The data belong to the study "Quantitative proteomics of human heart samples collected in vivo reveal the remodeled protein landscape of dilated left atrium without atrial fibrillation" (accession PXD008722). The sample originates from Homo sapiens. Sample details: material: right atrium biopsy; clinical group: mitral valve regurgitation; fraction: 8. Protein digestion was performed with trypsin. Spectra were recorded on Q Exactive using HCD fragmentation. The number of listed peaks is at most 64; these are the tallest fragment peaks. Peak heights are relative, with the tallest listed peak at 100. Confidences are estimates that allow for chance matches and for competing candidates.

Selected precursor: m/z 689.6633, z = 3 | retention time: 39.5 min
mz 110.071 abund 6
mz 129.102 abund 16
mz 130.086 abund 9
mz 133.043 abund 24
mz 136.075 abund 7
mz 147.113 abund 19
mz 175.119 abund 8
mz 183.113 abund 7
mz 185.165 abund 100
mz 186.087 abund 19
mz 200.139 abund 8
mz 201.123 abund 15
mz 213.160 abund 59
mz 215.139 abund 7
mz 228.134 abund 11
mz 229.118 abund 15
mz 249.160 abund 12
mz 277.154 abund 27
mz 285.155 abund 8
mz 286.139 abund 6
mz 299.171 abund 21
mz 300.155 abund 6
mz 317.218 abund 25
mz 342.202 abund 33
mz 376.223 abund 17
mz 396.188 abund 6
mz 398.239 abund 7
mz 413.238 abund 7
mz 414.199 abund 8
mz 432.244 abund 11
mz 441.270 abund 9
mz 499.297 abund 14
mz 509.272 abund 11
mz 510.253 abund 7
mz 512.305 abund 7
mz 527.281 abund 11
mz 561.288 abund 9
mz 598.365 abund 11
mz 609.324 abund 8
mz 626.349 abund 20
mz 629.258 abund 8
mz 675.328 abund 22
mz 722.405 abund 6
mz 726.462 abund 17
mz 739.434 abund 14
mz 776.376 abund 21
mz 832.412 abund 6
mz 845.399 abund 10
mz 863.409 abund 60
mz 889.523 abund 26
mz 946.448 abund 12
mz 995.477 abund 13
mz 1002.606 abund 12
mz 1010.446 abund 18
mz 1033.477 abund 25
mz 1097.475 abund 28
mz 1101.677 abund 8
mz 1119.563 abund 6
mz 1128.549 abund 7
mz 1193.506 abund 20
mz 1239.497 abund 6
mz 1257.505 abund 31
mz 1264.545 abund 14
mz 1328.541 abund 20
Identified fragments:
y1 +K	147.113
y3 +GI	317.218
y4 +D	432.244
y5 +E	561.288
y6 +N	675.328
y7 +T	776.376
y8 +S	863.409
y9 +M(+15.99)	1010.446
y10 +S	1097.475
y11 +C(+57.02)	1257.505
y11 2+	629.258
y12 +A	1328.541
b2 +LV	213.160
b3 +E	342.202
b4 +V	441.270
b5 +A	512.305
b6 +N	626.349
b7 +L	739.434
y1-H2O	129.102
y1-NH3	130.086
y8-H2O	845.399
y9-CH4SO	946.448
y10-CH4SO	1033.477
y11-CH4SO	1193.506
y11-H2O	1239.497
y12-CH4SO	1264.545
b6-NH3	609.324
b7-NH3	722.405
a2	185.165
int. AN	186.087
int. NL-CO	200.139
int. VE-CO	201.123
int. NL	228.134
int. VE	229.118
int. VAN	285.155
int. DGI	286.139
int. ANL	299.171
int. EVA	300.155
int. VANL	398.239
int. EVAN	414.199
C(cam) immonium	133.043
Possible identities: {"LVEVANLAC(+57.02)SM(+15.99)STNEDGIK": 0.99}
Mods: carbamidomethylation on C9 and oxidation on M11 | Formula: C84H143N23O33S2 | Calculated mass: 2065.9660 Da | Matched intensity: 76% | Bond coverage: 16 of 18 | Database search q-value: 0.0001